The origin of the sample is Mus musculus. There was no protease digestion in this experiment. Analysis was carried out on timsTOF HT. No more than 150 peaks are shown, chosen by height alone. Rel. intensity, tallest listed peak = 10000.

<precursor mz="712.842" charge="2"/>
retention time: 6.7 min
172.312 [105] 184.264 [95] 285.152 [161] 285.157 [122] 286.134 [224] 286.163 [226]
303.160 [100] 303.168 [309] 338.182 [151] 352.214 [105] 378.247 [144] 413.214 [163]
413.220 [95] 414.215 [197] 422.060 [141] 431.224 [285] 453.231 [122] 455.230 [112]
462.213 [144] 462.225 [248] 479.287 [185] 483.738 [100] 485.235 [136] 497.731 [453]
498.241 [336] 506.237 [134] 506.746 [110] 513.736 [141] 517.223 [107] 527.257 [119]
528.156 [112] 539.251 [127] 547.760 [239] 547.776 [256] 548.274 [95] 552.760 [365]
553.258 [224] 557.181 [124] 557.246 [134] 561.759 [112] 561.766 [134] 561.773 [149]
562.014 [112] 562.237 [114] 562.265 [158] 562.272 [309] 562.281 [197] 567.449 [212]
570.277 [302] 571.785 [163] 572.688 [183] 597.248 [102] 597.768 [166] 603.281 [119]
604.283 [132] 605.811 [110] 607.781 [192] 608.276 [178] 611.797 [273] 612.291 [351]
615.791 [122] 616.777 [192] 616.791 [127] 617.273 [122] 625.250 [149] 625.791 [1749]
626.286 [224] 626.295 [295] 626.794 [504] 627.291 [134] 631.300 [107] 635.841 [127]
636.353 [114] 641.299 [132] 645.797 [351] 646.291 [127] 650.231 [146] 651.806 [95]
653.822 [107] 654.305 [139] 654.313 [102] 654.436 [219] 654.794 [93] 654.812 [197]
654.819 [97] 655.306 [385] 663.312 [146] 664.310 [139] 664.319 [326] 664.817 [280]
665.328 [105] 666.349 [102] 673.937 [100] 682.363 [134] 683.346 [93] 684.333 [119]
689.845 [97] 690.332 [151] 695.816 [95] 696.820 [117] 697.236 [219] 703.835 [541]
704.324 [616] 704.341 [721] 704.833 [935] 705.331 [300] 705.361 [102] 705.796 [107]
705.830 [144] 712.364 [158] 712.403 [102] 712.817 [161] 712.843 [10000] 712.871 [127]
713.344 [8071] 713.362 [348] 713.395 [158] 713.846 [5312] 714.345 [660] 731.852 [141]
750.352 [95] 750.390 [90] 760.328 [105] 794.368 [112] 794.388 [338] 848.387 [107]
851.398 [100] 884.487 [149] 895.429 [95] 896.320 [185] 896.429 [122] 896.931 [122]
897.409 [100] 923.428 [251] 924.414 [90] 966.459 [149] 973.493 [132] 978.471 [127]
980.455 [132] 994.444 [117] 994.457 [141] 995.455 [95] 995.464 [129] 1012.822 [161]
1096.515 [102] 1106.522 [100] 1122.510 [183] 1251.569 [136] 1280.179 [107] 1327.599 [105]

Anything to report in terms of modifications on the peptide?
Negative.

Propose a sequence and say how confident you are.
PPRQGEEEAQQGV (0.99)

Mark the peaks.
  303.168 y3+
  431.224 y4+
  631.300 y6+
  615.791 y11++
  1327.599 y12+
  664.319 y12++
  794.388 b7+
  923.428 b8+
  462.213 b8++
  994.457 b9+
  497.731 b9++
  1122.510 b10+
  561.766 b10++
  625.791 b11++
  654.305 b12++
  285.157 y3-H2O+
  286.134 y3-NH3+
  413.214 y4-H2O+
  485.235 y5-NH3+
  655.306 y12-H2O++
  552.760 b10-H2O++
  616.791 b11-H2O++
  645.797 b12-NH3++
  895.429 a8+
  966.459 a9+
  703.835 p-H2O++
  704.324 p-NH3++
  712.843 p++
  553.258 b10-H2O++ iso1
  626.295 b11++ iso1
  664.817 y12++ iso1
  704.341 p-H2O++ iso1
  713.344 p++ iso1
  713.846 p++ iso2
  714.345 p++ iso3
  995.455 b9+ iso1
  995.464 b9+ iso1

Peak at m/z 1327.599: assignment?
Assignment for m/z 1327.599: y12+, i.e. the last 12 residues (PRQGEEEAQQGV), charge 1+.

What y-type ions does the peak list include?
y3, y4, y6, y11 and y12.